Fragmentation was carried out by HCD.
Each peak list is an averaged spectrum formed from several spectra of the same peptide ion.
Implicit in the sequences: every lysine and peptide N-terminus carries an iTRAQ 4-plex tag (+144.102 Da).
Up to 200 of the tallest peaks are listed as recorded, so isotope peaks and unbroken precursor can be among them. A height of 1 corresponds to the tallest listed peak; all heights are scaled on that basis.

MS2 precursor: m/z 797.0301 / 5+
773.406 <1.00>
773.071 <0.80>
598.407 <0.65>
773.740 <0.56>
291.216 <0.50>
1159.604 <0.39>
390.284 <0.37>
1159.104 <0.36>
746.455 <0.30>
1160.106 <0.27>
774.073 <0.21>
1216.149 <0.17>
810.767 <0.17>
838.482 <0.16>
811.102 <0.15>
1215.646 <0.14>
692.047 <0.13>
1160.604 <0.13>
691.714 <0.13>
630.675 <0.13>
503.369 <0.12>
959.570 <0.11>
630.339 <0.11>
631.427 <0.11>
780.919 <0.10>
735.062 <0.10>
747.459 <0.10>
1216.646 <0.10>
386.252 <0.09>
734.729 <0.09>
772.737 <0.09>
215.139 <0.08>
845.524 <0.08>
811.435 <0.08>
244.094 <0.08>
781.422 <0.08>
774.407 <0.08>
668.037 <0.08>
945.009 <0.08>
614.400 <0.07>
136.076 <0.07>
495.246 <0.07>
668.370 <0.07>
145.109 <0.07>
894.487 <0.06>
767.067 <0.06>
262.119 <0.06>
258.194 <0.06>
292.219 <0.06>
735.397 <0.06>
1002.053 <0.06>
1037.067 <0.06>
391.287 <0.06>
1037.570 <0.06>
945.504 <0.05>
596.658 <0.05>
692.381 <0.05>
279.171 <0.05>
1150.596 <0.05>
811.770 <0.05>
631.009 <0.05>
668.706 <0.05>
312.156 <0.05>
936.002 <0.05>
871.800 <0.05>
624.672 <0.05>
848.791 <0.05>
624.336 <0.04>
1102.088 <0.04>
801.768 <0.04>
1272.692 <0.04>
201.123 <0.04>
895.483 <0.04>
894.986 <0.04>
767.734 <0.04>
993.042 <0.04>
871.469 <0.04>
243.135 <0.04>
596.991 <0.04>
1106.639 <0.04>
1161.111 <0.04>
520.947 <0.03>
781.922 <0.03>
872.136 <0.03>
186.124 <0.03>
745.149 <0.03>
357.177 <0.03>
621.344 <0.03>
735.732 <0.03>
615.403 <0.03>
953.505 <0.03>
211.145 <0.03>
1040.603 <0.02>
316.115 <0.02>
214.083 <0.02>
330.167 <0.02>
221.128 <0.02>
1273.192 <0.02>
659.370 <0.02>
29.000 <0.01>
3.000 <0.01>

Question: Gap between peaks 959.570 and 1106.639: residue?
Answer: The separation is 147.069, consistent with phenylalanine (F) at residue mass 147.068.

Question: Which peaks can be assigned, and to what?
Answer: 291.216 -> y1; 390.284 -> y2; 503.369 -> y3; 631.427 -> y4; 746.455 -> y5; 845.524 -> y6; 959.570 -> y7; 1106.639 -> y8; 495.246 -> b7^2; 780.919 -> b11^2; 520.947 -> b11^3; 894.487 -> b13^2; 596.658 -> b13^3; 945.009 -> b14^2; 630.339 -> b14^3; 668.037 -> b15^3; 1037.067 -> b16^2; 691.714 -> b16^3; 734.729 -> b17^3; 1159.104 -> b18^2; 773.071 -> b18^3; 1215.646 -> b19^2; 810.767 -> b19^3; 614.400 -> y4-17; 936.002 -> b14-18^2; 993.042 -> b15-17^2; 1150.596 -> b18-17^2; 201.123 -> LS internal; 215.139 -> TL internal; 244.094 -> DQ internal; 262.119 -> FN internal; 316.115 -> EDA internal; 357.177 -> DQI internal; 145.109 -> tag ion; 292.219 -> y1 iso1; 391.287 -> y2 iso1; 596.991 -> b13^3 iso1; 615.403 -> y4-17 iso1; 630.675 -> b14^3 iso1; 631.009 -> b14^3 iso2; 668.370 -> b15^3 iso1; 668.706 -> b15^3 iso2; 692.047 -> b16^3 iso1; 692.381 -> b16^3 iso2; 735.062 -> b17^3 iso1; 735.397 -> b17^3 iso2; 735.732 -> b17^3 iso3; 747.459 -> y5 iso1; 773.406 -> b18^3 iso1; 773.740 -> b18^3 iso2; 774.073 -> b18^3 iso3; 781.422 -> b11^2 iso1; 781.922 -> b11^2 iso2; 811.102 -> b19^3 iso1; 811.435 -> b19^3 iso2; 811.770 -> b19^3 iso3; 894.986 -> b13^2 iso1; 895.483 -> b13^2 iso2; 945.504 -> b14^2 iso1; 1037.570 -> b16^2 iso1; 1159.604 -> b18^2 iso1; 1160.106 -> b18^2 iso2; 1160.604 -> b18^2 iso3; 1216.149 -> b19^2 iso1; 1216.646 -> b19^2 iso2

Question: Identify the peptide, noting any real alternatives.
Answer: EMLAREDALKDLNTLAEDLLSSGTFNVDQIVK [high, 99%]

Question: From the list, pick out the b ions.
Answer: b7, b11, b13, b14, b15, b16, b17, b18 and b19.

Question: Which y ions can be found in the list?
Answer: y1, y2, y3, y4, y5, y6, y7 and y8.

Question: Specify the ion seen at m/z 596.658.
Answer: Identity of m/z 596.658: b13^3 - the first 13 residues (EMLAREDALKDLN), charge 3+.